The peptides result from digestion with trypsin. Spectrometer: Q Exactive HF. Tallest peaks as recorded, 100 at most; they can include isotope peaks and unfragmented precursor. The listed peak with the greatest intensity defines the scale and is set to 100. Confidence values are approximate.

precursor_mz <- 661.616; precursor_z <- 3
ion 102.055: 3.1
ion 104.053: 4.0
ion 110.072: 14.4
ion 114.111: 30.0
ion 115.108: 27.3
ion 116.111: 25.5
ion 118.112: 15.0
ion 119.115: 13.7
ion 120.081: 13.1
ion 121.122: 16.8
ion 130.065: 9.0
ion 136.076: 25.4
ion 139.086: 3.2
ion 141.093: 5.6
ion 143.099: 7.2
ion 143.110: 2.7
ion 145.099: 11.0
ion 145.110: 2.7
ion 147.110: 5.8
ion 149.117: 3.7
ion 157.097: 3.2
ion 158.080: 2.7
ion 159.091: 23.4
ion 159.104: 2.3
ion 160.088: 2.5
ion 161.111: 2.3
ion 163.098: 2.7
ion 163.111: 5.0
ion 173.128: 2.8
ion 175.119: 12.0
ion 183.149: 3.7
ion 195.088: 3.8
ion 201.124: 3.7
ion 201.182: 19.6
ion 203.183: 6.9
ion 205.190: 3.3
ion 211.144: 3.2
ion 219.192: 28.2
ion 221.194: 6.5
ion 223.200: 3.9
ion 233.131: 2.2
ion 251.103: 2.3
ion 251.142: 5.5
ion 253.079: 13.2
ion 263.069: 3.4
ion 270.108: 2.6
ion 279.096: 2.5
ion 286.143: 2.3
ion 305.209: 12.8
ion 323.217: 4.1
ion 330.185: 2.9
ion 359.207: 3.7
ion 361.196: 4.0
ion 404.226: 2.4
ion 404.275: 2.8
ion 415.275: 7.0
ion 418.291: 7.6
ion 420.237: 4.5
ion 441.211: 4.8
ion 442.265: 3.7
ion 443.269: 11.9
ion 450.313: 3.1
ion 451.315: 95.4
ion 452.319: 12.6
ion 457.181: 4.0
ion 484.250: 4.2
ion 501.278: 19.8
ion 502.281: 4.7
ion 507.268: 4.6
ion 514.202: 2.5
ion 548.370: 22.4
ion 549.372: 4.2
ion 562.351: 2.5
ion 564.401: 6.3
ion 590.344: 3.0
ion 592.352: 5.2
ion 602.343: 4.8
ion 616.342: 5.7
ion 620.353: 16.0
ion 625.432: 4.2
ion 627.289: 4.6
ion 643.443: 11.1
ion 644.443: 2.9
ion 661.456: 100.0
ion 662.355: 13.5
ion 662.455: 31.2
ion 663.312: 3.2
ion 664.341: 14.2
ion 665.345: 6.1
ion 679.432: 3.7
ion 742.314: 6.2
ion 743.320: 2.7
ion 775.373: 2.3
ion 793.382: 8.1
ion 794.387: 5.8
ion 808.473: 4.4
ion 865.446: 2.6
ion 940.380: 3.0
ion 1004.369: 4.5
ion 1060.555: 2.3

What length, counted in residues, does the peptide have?
It contains 16 residues.

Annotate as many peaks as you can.
| m/z | ion |
|---|---|
| 175.119 | y1 |
| 404.226 | y3 |
| 501.278 | y4 |
| 251.142 | y4(2+) |
| 664.341 | y5 |
| 793.382 | y6 |
| 195.088 | b2 |
| 457.181 | b4 |
| 514.202 | b5 |
| 627.289 | b6 |
| 742.314 | b7 |
| 1004.369 | b9 |
| 484.250 | y4-NH3 |
| 775.373 | y6-H2O |
| 940.380 | b9-CH4SO |
| 102.055 | immonium E |
| 104.053 | immonium M |
| 110.072 | immonium H |
| 136.076 | immonium Y |
| 159.091 | immonium W |
| 114.111 | reporter ion |
| 115.108 | reporter ion |
| 116.111 | reporter ion |
| 118.112 | reporter ion |
| 119.115 | reporter ion |
| 121.122 | reporter ion |
| 502.281 | y4 iso1 |
| 665.345 | y5 iso1 |
| 743.320 | b7 iso1 |
| 794.387 | y6 iso1 |

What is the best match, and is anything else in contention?
HGFDGLDM(+15.99)DWEYPTQR
How sure: 0.99